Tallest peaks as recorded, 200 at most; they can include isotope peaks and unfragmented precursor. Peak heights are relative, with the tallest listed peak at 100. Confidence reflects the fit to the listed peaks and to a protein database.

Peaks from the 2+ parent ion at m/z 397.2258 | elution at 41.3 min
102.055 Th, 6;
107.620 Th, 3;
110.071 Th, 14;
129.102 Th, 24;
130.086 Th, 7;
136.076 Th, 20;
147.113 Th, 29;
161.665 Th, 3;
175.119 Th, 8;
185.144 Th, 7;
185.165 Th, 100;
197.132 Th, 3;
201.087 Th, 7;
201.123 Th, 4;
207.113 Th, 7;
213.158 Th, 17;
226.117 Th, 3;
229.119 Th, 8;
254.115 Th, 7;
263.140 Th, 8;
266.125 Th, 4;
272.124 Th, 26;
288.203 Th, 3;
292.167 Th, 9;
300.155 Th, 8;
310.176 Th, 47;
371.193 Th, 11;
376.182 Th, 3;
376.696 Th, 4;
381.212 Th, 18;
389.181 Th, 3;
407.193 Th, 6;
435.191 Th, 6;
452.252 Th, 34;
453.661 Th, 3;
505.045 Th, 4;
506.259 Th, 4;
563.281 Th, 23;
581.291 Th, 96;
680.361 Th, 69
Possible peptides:
  IVEAAYK: 0.99
Elemental formula: C37H60N8O11
Error: -1.4 ppm
Species: Saccharomyces cerevisiae
Observed mass: 792.437 Da
Order not shown by the fragments: none
Assignments:
mz,ion
102.06,E immonium
129.10,y1-H2O
130.09,y1-NH3
136.08,Y immonium
147.11,y1
185.17,a2
201.09,EA internal
201.12,VE-CO internal
213.16,b2
229.12,VE internal
254.12,EAA-H2O internal
272.12,EAA internal
292.17,y2-H2O
300.16,VEA internal
310.18,y2
371.19,VEAA internal
381.21,y3
452.25,y4
563.28,y5-H2O
581.29,y5
680.36,y6

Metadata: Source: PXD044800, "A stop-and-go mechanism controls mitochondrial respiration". The sample under study is from Saccharomyces cerevisiae. Conditions of this sample: material: mitochondria. Protein cleavage by trypsin. Data were collected on Orbitrap Exploris 480.